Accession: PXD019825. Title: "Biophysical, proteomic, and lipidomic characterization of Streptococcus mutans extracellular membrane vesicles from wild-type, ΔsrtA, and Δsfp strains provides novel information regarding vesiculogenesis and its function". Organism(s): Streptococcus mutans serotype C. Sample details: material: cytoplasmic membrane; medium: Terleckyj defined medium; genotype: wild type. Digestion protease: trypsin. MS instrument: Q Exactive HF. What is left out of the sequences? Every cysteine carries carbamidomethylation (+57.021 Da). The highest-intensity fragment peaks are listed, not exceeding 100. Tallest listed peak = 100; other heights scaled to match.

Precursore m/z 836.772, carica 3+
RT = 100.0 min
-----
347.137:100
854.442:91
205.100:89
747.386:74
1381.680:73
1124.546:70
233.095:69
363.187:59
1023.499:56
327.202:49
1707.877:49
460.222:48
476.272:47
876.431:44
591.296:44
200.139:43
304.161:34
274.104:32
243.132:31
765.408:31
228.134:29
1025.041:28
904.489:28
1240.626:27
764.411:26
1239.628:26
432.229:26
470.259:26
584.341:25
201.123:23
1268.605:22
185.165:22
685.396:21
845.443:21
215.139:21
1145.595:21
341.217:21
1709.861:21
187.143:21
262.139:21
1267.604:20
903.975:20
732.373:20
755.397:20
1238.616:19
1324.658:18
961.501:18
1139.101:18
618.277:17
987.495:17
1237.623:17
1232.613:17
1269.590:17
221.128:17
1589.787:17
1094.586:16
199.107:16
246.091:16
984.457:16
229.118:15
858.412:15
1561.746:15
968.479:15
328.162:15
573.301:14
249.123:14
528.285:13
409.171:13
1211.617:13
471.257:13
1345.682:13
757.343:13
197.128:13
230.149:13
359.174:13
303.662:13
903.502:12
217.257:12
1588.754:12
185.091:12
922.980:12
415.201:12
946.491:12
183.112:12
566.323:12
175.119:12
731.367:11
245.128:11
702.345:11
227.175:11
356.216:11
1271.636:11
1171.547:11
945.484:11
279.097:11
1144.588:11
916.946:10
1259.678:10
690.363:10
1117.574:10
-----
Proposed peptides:
- TMNLLEVPTKGSITFEGVDITDK [confident, 99%]
Elemental formula: C110H182N26O38S
Backbone bonds with an ion: 19 of 22
Protein: Amino acid ABC transporter ATP-binding protein (IGS65_005115, A0AAX1K0P0)
Location: 50-72
Taxon: Streptococcus mutans
Residues the ladder does not order: T1-M2, P8-T9, D22-K23
Explained peaks:
m/z 262.139: y2
m/z 363.187: y3
m/z 476.272: y4
m/z 591.296: y5
m/z 690.363: y6
m/z 747.386: y7
m/z 876.431: y8
m/z 1023.499: y9
m/z 1124.546: y10
m/z 1237.623: y11
m/z 1324.658: y12
m/z 1381.680: y13
m/z 755.397: y14^2
m/z 1707.877: y16
m/z 854.442: y16^2
m/z 903.975: y17^2
m/z 1025.041: y19^2
m/z 233.095: b2
m/z 347.137: b3
m/z 460.222: b4
m/z 573.301: b5
m/z 702.345: b6
m/z 858.412: y8-18
m/z 845.443: y16-18^2
m/z 205.100: a2
m/z 432.229: a4
m/z 183.112: int. SI-18
m/z 187.143: int. IT-28
m/z 197.128: int. VP
m/z 199.107: int. PT
m/z 200.139: int. NL-28
m/z 201.123: int. SI
m/z 215.139: int. IT
m/z 221.128: int. TF-28
m/z 227.175: int. LL
m/z 228.134: int. NL
m/z 229.118: int. EV
m/z 230.149: int. TK
m/z 243.132: int. LE
m/z 246.091: int. MN
m/z 249.123: int. TF
m/z 327.202: int. PTK
m/z 341.217: int. NLL
m/z 356.216: int. LLE
m/z 359.174: int. MNL
m/z 470.259: int. NLLE
m/z 471.257: int. PTKGS
m/z 584.341: int. PTKGSI
m/z 1238.616: y11+i
m/z 1239.628: y11+2i
m/z 1240.626: y11+3i